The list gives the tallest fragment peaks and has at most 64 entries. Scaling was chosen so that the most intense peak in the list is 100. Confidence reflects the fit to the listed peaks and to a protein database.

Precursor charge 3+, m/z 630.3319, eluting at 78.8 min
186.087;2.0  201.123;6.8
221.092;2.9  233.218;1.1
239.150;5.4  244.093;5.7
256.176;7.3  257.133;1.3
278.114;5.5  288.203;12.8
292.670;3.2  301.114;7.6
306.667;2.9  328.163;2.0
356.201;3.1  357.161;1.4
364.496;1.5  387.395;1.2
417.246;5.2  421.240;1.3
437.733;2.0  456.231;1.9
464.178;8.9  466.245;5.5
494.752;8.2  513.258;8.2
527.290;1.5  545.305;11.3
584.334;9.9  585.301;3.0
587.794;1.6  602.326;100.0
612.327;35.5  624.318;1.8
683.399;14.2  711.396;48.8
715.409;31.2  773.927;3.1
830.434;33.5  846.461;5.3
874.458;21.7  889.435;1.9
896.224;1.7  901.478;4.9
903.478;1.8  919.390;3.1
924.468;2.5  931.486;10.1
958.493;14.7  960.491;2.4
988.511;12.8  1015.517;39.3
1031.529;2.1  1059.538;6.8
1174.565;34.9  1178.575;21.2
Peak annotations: 602.33: y5, 711.40: b6, 1015.52: y10, 612.33: b5, 1174.57: b11, 830.43: y7, 715.41: y6, 874.46: b7, 1178.58: y11, 958.49: y9, 683.40: a6, 288.20: y2, 988.51: b9, 545.31: y4, 931.49: b8, 584.33: a5, 494.75: b9^2, 513.26: b4, 301.11: internal GGAD, 256.18: b2, 1059.54: b10, 244.09: internal GAD, 278.11: internal YGG, 466.25: b8^2, 239.15: b2-17, 846.46: a7, 417.25: y3, 901.48: y8, 356.20: b6^2, 585.30: y5-17, 306.67: b5^2, 221.09: internal YG, 437.73: b7^2, 186.09: internal GQ, 624.32: p-18^3, 587.79: b11^2, 527.29: y4-18, 357.16: internal PC[Carbamidomethyl]V, 257.13: b4^2
Top hit: VRPC[Carbamidomethyl]VVYGGADIGQQ[Deamidated]IR
How sure: fairly high, 95%
Other possibilities: none
Molecular formula: C81H133N25O25S
Theoretical neutral mass: 1887.9625 Da
Precursor error: +6.0 ppm
Intensity explained: 92%
Cleavages seen: 13 of 16
Order not fixed by the main ion series: V1-R2, P3-C4, I16-R17

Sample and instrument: The sample material stems from Homo sapiens. Sample conditions: run type: fraction series; material: cell lysate tryptic digest; method: 2D SCX-RP UHPLC-MS/MS, long gradients; fraction: SCX 100 mM salt step. The protease used was trypsin. Acquired with HCD fragmentation.